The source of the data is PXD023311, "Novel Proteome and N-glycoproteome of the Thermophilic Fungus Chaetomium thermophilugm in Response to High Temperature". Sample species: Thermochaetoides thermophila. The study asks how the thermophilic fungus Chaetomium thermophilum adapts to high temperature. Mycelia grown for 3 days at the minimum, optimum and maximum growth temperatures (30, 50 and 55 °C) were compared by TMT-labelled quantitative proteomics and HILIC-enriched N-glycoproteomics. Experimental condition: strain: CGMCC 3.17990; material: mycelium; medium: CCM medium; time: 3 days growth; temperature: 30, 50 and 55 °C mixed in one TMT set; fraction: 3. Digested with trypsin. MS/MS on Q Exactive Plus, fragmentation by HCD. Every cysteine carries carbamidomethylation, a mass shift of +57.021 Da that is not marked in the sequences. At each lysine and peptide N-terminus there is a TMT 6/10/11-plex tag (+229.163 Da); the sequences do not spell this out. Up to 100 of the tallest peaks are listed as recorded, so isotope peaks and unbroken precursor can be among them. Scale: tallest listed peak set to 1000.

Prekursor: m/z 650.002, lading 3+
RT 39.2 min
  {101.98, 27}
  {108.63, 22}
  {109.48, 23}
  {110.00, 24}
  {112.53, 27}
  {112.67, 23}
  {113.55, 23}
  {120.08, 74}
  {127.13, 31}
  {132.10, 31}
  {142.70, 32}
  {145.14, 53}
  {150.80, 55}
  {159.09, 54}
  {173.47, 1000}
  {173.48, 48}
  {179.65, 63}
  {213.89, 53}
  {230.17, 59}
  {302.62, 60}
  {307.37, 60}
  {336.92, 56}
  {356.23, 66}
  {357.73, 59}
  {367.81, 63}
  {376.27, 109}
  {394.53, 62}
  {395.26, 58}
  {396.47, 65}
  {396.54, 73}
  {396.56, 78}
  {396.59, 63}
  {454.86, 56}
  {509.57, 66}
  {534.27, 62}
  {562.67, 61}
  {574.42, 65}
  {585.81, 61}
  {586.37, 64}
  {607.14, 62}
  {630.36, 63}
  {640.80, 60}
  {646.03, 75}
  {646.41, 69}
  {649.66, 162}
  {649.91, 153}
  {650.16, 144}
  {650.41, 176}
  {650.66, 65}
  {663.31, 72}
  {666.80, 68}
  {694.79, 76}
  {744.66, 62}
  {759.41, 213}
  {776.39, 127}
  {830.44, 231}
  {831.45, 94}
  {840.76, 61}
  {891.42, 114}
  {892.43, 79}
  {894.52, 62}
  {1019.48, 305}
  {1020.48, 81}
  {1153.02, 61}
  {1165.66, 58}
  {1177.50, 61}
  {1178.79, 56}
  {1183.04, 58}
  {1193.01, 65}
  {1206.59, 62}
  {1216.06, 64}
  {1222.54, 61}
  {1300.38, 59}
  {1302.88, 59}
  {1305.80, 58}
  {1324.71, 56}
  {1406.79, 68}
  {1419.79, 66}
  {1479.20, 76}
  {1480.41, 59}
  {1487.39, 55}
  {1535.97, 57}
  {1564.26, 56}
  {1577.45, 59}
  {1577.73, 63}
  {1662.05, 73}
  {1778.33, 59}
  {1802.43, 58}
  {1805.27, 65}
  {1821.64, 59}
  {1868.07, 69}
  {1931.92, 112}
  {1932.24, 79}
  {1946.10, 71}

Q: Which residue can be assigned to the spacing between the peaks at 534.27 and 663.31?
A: With a residue mass of 129.04, glutamate (E) matches the gap of 129.04.

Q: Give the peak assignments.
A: y4+ 534.27, y5+ +E 663.31, y6+ +L 776.39, y7+ +D 891.42, y9+ +GA 1019.48, b4+ 630.36, b5+ +E 759.41, b6+ +A 830.44, whole tag 230.17, reporter 127.13, b6+ isotope 831.45, y7+ isotope 892.43, y9+ isotope 1020.48

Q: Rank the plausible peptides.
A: TDLAEAVGADLEVMER 99%